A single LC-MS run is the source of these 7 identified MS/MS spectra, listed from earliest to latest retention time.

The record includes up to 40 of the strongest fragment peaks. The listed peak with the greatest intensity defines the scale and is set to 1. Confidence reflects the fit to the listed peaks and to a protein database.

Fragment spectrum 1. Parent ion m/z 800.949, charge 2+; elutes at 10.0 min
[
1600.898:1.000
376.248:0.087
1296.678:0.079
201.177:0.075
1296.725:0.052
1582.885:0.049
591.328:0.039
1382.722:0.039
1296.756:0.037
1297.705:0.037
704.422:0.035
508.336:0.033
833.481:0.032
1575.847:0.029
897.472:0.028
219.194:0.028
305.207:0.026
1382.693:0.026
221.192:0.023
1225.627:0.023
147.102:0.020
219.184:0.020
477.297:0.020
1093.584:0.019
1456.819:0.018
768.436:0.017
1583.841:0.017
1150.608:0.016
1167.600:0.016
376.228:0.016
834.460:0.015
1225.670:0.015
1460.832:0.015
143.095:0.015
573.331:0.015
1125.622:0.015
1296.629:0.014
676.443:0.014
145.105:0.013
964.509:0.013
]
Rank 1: [iTRAQ8plex]-ATNLEMEGK[iTRAQ8plex]
Estimated confidence: 0.90
Alternatives: none close
Modified residues: an iTRAQ 8-plex tag on the N-terminus and an iTRAQ 8-plex tag on K9; Theoretical neutral mass: 1599.8752 Da; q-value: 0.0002; Neutral mass: 1599.883 Da; Stretches of unproven order: N3-L4, G8-K9
Peak assignments: b_1 at 376.248, b_4 at 704.422, y_2 at 508.336, b_5 at 833.481, y_5 at 897.472, y_8 at 1225.627, b_2 at 477.297, y_4 at 768.436, b_3-H2O at 573.331, b_6 at 964.509

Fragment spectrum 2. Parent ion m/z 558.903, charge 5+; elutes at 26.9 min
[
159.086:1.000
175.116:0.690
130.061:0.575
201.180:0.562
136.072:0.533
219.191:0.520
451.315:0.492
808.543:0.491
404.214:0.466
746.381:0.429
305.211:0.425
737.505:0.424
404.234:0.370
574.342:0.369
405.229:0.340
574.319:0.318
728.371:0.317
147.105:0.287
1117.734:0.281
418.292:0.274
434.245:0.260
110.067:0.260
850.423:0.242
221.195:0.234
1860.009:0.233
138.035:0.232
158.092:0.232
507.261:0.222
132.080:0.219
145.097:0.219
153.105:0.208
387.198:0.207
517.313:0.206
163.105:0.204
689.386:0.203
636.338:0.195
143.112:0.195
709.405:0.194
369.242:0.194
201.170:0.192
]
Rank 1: [iTRAQ8plex]-K[iTRAQ8plex]AITSADRFEMWGDGLQTR
Estimated confidence: 0.90
Alternatives: none close
Modified residues: an iTRAQ 8-plex tag on the N-terminus and an iTRAQ 8-plex tag on K1; Theoretical neutral mass: 2789.4744 Da; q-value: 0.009; Neutral mass: 2789.479 Da; Stretches of unproven order: I3-W12, G13-D14, L16-T18
Peak assignments: y_1 at 175.116, b_2 at 808.543, y_7 at 746.381, tag ion at 305.211, b_1 at 737.505, y_5 at 574.319, y_7-H2O at 728.371, y_1-NH3 at 158.092, y_3-NH3 at 387.198, y_4 at 517.313

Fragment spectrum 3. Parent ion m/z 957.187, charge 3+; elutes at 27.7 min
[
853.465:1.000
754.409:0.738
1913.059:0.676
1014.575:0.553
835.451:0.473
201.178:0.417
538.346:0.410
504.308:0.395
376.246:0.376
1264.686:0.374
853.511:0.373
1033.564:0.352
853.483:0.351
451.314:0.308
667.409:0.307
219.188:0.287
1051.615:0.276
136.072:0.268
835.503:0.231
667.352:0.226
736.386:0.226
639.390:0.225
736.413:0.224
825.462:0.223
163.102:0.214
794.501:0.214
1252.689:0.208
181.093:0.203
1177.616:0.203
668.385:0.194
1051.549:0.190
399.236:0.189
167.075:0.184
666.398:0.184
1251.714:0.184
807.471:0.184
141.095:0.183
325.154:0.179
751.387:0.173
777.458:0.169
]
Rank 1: [iTRAQ8plex]-AQYSVPTISPSAVSYGYQGASK[iTRAQ8plex]
Estimated confidence: 0.90
Alternatives: none close
Modified residues: an iTRAQ 8-plex tag on the N-terminus and an iTRAQ 8-plex tag on K22; Theoretical neutral mass: 2868.5119 Da; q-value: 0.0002; Neutral mass: 2868.539 Da; Stretches of unproven order: Y3-S4, P6-T7, I8-S14, Y15-Q18, G19-A20
Peak assignments: b_5 at 853.465, b_4 at 754.409, b_5-H2O at 835.451, y_2 at 538.346, b_2 at 504.308, b_1 at 376.246, b_7-H2O at 1033.564, y_1 at 451.314, imm Y at 136.072, b_4-H2O at 736.386, y_8 at 1177.616, b_7 at 1051.549, y_4 at 666.398

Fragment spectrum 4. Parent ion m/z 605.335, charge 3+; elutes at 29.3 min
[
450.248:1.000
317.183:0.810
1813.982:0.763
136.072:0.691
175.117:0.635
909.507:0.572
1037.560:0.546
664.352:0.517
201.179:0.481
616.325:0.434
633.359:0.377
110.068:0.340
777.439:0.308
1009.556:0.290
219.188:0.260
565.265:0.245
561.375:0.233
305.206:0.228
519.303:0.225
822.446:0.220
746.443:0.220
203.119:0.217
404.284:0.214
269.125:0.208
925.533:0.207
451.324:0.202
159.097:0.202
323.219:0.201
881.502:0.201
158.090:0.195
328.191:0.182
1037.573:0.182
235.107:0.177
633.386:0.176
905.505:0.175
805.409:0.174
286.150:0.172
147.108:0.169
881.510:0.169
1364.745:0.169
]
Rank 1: [iTRAQ8plex]-RGDLYQLVDFQR
Estimated confidence: 0.99
Alternatives: none close
Modified residues: an iTRAQ 8-plex tag on the N-terminus; Theoretical neutral mass: 1812.9789 Da; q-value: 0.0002; Neutral mass: 1812.983 Da; Stretches of unproven order: R1-D3, F10-Q11
Peak assignments: y_3 at 450.248, b_3(2+) at 317.183, precursor at 1813.982, y_1 at 175.117, b_5 at 909.507, y_5 at 664.352, b_3-NH3 at 616.325, b_3 at 633.359, y_6 at 777.439, y_4 at 565.265, b_4 at 746.443, y_1-NH3 at 158.090, b_6 at 1037.573, y_2-NH3 at 286.150, a_5 at 881.510, b_9 at 1364.745

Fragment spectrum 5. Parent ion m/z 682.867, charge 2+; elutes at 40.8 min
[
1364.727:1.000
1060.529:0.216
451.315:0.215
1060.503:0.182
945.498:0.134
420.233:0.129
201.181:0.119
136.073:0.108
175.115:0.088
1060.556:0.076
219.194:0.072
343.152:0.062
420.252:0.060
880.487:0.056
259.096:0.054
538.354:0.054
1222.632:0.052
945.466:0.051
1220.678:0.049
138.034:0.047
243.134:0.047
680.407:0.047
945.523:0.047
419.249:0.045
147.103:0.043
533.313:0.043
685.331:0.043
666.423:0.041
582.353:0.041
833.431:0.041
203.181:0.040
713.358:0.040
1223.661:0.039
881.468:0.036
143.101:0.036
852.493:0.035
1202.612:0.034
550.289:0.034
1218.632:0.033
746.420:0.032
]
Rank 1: [iTRAQ8plex]-DLFAEFYR
Estimated confidence: 0.90
Alternatives: none close
Modified residues: an iTRAQ 8-plex tag on the N-terminus; Theoretical neutral mass: 1363.7079 Da; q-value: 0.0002; Neutral mass: 1363.719 Da; Stretches of unproven order: L2-F3, A4-E5, F6-R8
Peak assignments: y_7 at 945.498, b_1 at 420.233, imm Y at 136.073, b_5 at 880.487, y_5 at 685.331

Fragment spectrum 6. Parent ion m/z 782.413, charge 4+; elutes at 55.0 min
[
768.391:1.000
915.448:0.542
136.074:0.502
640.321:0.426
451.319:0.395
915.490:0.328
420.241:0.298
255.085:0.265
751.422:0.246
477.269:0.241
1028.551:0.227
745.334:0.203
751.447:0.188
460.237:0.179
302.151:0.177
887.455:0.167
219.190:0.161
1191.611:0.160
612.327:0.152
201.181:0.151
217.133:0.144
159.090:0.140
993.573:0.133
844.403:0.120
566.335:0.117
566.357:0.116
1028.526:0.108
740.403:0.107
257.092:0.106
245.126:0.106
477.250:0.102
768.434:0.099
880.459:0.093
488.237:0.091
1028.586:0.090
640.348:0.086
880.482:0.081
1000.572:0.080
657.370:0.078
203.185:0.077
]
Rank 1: [iTRAQ8plex]-DGYQFLYPFGWQEVVIEGQDK[iTRAQ8plex]
Estimated confidence: 0.99
Alternatives: none close
Modified residues: an iTRAQ 8-plex tag on the N-terminus and an iTRAQ 8-plex tag on K21; Theoretical neutral mass: 3125.5960 Da; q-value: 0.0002; Neutral mass: 3125.623 Da; Stretches of unproven order: P8-I16, G18-Q19
Peak assignments: b_4 at 768.391, b_5 at 915.448, imm Y at 136.074, b_3 at 640.321, y_1 at 451.319, b_1 at 420.241, y_4 at 751.422, b_2 at 477.269, int(PFG) at 302.151, a_5 at 887.455, b_7 at 1191.611, a_3 at 612.327, int(PF-CO) at 217.133, imm W at 159.090, y_2 at 566.335, b_6 at 1028.526, int(PF) at 245.126, y_5 at 880.459

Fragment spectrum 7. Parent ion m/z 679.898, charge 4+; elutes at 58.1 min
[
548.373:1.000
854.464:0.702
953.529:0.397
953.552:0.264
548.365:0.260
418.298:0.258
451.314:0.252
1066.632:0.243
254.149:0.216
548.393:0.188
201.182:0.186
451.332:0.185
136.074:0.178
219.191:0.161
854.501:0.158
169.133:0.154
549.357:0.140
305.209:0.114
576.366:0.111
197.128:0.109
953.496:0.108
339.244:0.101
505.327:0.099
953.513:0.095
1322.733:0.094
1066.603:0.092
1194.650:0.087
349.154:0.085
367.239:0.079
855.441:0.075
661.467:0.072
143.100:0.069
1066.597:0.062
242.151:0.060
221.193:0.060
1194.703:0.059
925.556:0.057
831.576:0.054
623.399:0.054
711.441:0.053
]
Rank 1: [iTRAQ8plex]-LSAYDVLQQYGFPVGLLPK[iTRAQ8plex]
Estimated confidence: 0.99
Alternatives: none close
Modified residues: an iTRAQ 8-plex tag on the N-terminus and an iTRAQ 8-plex tag on K19; Theoretical neutral mass: 2715.5461 Da; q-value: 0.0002; Neutral mass: 2715.563 Da; Stretches of unproven order: Y4-D5, Y10-V14, G15-L16
Peak assignments: y_2 at 548.373, b_5 at 854.464, b_6 at 953.529, b_1 at 418.298, y_1 at 451.314, int(PVG) at 254.149, imm Y at 136.074, int(PV-CO) at 169.133, b_3 at 576.366, int(PV) at 197.128, b_2 at 505.327, b_9 at 1322.733, b_7 at 1066.603, b_8 at 1194.650, int(QYG) at 349.154, y_3 at 661.467, int(LQ) at 242.151, y_5 at 831.576

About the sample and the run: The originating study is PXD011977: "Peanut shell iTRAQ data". Origin (species): Arachis hypogaea. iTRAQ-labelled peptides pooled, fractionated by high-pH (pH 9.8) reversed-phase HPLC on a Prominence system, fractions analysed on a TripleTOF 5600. Conditions of this sample: run type: fraction series; material: shell; extract: high-pH reversed-phase peptide fraction; itraq channels: mixed treatment conditions. The peptides result from digestion with trypsin. Run on TripleTOF 5600.